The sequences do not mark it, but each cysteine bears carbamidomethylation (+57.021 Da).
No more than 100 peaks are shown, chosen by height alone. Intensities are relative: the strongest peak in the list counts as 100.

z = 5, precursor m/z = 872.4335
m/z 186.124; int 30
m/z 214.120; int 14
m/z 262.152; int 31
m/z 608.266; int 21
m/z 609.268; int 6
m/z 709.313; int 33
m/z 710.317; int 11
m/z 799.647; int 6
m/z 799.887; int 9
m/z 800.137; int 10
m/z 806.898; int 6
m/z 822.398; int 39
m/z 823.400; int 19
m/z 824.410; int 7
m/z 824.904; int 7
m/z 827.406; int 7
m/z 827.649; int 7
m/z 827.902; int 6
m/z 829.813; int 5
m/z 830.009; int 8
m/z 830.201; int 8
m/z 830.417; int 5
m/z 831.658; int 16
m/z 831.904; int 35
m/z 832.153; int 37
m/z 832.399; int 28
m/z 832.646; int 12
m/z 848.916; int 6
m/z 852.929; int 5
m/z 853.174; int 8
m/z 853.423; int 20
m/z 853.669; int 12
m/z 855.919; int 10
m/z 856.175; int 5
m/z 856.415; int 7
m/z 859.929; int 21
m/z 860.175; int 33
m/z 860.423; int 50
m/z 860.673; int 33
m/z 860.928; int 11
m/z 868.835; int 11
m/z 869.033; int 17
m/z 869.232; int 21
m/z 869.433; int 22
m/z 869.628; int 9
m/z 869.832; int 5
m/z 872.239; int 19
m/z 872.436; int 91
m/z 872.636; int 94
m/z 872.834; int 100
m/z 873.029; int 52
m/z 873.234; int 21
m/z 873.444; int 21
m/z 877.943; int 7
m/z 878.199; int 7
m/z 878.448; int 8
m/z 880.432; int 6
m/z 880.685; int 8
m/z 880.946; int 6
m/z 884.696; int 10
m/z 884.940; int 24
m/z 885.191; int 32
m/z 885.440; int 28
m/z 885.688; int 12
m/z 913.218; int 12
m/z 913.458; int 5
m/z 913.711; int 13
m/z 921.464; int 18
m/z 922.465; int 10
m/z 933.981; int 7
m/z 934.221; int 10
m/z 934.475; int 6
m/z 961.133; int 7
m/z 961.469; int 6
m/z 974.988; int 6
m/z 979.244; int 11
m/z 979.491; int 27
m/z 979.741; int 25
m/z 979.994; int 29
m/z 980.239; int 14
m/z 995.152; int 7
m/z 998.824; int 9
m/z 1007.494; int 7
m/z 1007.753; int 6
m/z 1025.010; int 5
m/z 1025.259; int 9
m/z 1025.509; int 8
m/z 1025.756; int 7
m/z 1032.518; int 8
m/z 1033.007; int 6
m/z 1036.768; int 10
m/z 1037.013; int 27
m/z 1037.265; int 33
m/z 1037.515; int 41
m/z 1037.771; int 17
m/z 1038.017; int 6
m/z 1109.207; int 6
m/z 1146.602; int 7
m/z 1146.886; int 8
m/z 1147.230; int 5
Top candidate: NVTEPVKTLEEHSHWVWNVRYNHSHDQLVLTGSSDSR via the M+1 peak
Reliability: highly likely
Modified residues: none
Theoretical neutral mass: 4356.1060 Da
Matched intensity: 20%
Backbone bonds with an ion: 7 of 36
Source protein: EARP and GARP complex-interacting protein 1 (EIPR1, Q53HC9)
Position in protein: 260-296
Species: Homo sapiens
Precursor neutral mass: 4357.131 Da (M+1 peak)
Ion assignments:
- 262.152: y2
- 608.266: y6
- 709.313: y7
- 822.398: y8
- 921.464: y9
- 214.120: b2
- 1037.013: b17^2+
- 885.440: b15-H2O^2+
- 186.124: a2
- 609.268: y6 M+1
- 710.317: y7 M+1
- 823.400: y8 M+1
- 824.410: y8 M+2
- 922.465: y9 M+1
- 1037.515: b17^2+ M+1
- 1038.017: b17^2+ M+2

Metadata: Taxon: Homo sapiens. The sample was digested using trypsin. The technique used to fragment the peptides was HCD.